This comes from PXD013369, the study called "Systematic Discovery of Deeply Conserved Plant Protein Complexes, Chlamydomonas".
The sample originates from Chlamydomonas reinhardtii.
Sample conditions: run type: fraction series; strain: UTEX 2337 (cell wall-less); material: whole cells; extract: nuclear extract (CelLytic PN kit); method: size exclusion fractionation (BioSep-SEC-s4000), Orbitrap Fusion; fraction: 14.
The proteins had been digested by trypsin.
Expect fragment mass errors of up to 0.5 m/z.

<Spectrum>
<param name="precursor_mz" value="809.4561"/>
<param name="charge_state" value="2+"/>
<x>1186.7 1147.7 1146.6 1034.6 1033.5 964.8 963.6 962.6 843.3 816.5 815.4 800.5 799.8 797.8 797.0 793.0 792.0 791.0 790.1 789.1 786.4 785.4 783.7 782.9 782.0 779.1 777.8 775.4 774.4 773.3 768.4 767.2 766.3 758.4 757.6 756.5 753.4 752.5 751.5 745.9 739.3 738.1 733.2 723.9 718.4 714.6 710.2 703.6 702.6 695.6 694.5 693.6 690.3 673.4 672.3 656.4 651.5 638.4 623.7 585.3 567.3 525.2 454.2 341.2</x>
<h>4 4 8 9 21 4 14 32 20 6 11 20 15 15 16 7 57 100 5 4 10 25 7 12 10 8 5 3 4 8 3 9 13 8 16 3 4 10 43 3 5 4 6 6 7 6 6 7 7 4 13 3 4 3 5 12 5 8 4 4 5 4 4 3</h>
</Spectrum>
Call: LTAGELAFPGM(ox)IILR
P(correct): 0.99
Monoisotopic mass: 1616.8960 Da | Error: +1.0 ppm | Explained intensity: 28% | Source protein: Ribosomal protein L27 (CHLRE_01g053600v5, A0A2K3E880) | Residues: 3-17 | Protein's organism: Chlamydomonas reinhardtii | Neutral mass: 1616.898 Da
Fragment assignments: 962.6 [y8+]; 785.4 [b8-H2O+]; 1033.5 [y9+]; 800.5 [precursor-H2O++]; 963.6 [y8+ isotope]; 656.4 [b7+]; 815.4 [y7+]; 786.4 [b8-H2O+ isotope]; 1034.6 [y9+ isotope]; 1146.6 [y10+]; 718.4 [y6+]; 702.6 [y13++]; 816.5 [y7+ isotope]; 567.3 [b6-H2O+]; 454.2 [b5-H2O+]; 1147.7 [y10+ isotope]; 585.3 [b6+]